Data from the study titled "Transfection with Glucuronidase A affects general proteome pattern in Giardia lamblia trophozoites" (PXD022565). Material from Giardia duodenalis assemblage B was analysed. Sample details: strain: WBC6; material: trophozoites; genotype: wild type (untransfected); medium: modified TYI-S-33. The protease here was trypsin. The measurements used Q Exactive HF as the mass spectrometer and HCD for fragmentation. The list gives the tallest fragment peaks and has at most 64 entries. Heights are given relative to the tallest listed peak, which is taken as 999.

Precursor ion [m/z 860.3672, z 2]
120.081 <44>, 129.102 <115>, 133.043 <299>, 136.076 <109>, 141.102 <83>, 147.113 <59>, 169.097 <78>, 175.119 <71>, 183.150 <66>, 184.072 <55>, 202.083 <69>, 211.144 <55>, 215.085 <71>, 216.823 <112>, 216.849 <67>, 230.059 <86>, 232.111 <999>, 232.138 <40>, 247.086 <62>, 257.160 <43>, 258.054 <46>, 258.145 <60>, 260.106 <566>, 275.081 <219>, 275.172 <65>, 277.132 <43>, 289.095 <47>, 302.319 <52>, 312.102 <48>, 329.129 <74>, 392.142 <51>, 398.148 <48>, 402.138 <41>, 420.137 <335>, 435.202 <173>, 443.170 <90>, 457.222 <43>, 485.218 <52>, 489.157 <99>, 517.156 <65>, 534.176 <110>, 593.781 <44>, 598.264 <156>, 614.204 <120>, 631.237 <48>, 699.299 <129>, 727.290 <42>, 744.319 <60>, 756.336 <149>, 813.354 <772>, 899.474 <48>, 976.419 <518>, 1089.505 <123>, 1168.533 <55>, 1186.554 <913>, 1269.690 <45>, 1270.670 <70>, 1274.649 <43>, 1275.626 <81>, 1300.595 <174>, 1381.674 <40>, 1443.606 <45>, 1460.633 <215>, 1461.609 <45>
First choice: C[Carbamidomethyl]VC[Carbamidomethyl]NPLYGGTYC[Carbamidomethyl]QK
Assignment confidence: secure
Mods: carbamidomethylation on C1, carbamidomethylation on C3 and carbamidomethylation on C12 | Elemental formula: C72H110N20O23S3 | Calculated mass: 1718.7215 Da | Backbone bonds with an ion: 11 of 13 | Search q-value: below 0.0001 | Stretches of unproven order: C1-V2, G9-T10
Peak annotations: 129.102 y1-H2O, 133.043 a1, 136.076 Y immonium, 147.113 y1, 183.150 int PL-CO, 211.144 int PL, 232.111 a2, 247.086 int C[Carbamidomethyl]N-CO, 257.160 y2-H2O, 258.145 y2-NH3, 260.106 b2, 275.081 int C[Carbamidomethyl]N, 275.172 y2, 289.095 int C[Carbamidomethyl]Q, 392.142 a3, 420.137 b3, 435.202 y3, 485.218 int C[Carbamidomethyl]NPL, 517.156 b4-NH3, 534.176 b4, 593.781 y10^2, 598.264 y4, 614.204 b5-NH3, 631.237 b5, 727.290 b6-NH3, 744.319 b6, 756.336 y6, 813.354 y7, 976.419 y8, 1089.505 y9, 1168.533 y10-H2O, 1186.554 y10, 1300.595 y11, 1443.606 y12-NH3, 1460.633 y12